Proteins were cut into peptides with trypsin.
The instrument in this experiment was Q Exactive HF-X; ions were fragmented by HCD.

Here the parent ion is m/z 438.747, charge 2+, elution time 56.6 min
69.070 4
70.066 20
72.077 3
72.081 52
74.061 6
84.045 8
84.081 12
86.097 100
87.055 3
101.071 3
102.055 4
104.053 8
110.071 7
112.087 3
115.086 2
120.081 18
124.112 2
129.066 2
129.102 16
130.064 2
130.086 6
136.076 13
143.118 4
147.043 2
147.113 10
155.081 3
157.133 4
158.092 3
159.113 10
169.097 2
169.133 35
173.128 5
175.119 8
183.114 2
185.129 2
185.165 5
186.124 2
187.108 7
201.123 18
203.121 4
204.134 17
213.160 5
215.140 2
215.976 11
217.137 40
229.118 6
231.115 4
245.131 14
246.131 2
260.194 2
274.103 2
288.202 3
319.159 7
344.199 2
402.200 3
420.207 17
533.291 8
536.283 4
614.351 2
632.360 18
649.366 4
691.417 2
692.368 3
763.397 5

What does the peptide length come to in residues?
8 amino acid residues.

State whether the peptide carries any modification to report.
No reportable modification.

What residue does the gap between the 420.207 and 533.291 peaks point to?
With a residue mass of 113.084, leucine or isoleucine (L/I) matches the gap of 113.084.

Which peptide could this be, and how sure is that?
{"IMVITDGK": 0.99}

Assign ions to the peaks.
imm(V): 72.08
imm(T): 74.06
imm(K-NH3): 84.08
imm(L/I): 86.10
imm(M): 104.05
y1-H2O: 129.10
y1-NH3: 130.09
y1: 147.11
int(VI-CO): 185.17
y2-H2O: 186.12
y2-NH3: 187.11
int(MV-CO): 203.12
y2: 204.13
int(VI): 213.16
int(IT): 215.14
a2: 217.14
int(MV): 231.12
b2: 245.13
int(TDG): 274.10
y3: 319.16
b3: 344.20
y4-H2O: 402.20
y4: 420.21
y5: 533.29
y6-H2O: 614.35
y6: 632.36
y7: 763.40